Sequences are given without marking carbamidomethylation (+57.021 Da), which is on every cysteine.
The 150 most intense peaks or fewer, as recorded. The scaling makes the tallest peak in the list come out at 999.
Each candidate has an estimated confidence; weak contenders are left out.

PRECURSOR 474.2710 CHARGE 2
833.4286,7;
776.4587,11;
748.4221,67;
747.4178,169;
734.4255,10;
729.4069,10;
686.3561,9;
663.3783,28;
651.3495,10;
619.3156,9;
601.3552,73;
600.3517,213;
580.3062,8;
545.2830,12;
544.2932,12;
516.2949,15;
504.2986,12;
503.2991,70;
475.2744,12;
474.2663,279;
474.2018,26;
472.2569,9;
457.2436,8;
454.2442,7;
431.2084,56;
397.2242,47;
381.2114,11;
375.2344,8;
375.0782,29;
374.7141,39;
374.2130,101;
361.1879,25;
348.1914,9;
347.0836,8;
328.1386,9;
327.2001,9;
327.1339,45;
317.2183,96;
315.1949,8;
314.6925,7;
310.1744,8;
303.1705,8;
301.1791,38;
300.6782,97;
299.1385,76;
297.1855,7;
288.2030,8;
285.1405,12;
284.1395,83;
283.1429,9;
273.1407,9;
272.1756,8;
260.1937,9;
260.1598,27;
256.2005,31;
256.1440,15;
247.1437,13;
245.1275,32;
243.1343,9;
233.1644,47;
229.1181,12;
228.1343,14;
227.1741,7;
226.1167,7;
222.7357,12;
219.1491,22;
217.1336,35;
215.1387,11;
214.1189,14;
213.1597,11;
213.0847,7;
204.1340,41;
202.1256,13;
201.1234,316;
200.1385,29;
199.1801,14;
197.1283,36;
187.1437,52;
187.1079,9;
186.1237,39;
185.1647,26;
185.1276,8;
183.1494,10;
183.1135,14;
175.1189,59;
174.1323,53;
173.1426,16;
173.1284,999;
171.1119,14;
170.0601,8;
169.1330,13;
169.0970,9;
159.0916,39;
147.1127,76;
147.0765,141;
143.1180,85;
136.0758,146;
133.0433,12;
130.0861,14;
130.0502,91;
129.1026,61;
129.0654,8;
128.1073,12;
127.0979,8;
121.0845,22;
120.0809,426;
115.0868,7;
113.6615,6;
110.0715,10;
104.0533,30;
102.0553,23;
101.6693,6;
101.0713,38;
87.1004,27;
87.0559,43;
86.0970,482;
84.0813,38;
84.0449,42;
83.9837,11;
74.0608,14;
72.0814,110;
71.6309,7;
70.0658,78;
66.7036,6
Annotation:
  70.0658 immonium P
  84.0813 immonium K-NH3
  86.0970 immonium L/I
  87.1004 immonium L/I iso1
  120.0809 immonium F
  121.0845 immonium F iso1
  129.1026 y(1)-H2O
  130.0861 y(1)-NH3
  143.1180 int(IG-CO)
  147.1127 y(1)
  159.0916 immonium W
  171.1119 int(IG)
  173.1284 a(2)
  174.1323 a(2) iso1
  183.1135 b(2)-H2O
  186.1237 y(2)-H2O
  187.1079 y(2)-NH3
  201.1234 b(2)
  202.1256 b(2) iso1
  204.1340 y(2)
  217.1336 int(FP-CO)
  245.1275 int(FP)
  256.1440 int(PW-CO)
  284.1395 int(PW)
  285.1405 int(PW) iso1
  300.6782 y(5)++
  301.1791 y(5)++ iso1
  317.2183 y(3)
  348.1914 b(3)
  374.2130 y(6)++
  374.7141 y(6)++ iso1
  397.2242 int(PWI)
  431.2084 int(FPW)
  454.2442 int(PWIG)
  503.2991 y(4)
  504.2986 y(4) iso1
  544.2932 int(IFPW)
  600.3517 y(5)
  601.3552 y(5) iso1
  747.4178 y(6)
  748.4221 y(6) iso1
What it could be:
1. SIFPWIGK (confident)
Mods: none
Molecular formula: C48H70N10O10
Calculated monoisotopic mass: 946.5276 Da
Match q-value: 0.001
From protein: chitin synthase (PSYICH_LOCUS5261, A0A9P0CM95)
Residues: 257-264
Protein's organism: Psylliodes chrysocephalus
Observed mass: 946.527 Da
Stretches of unproven order: S1-I2

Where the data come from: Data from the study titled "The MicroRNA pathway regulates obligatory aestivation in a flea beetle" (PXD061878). The sample was taken from Psylliodes chrysocephalus. The study asks whether the microRNA pathway regulates obligatory summer dormancy (aestivation) in the cabbage stem flea beetle. Female adults fed dsRNA against Dicer-1 and Drosha, or control dsRNA against GFP, were sampled before aestivation (5 days) and during aestivation (15 days), with controls also at 30 days. Whole-body proteomes were compared by label-free quantification. Experimental condition: material: whole body, adult females (pool of 4). Proteolysis was carried out with trypsin. Fragment spectra were generated by HCD and measured on Q Exactive.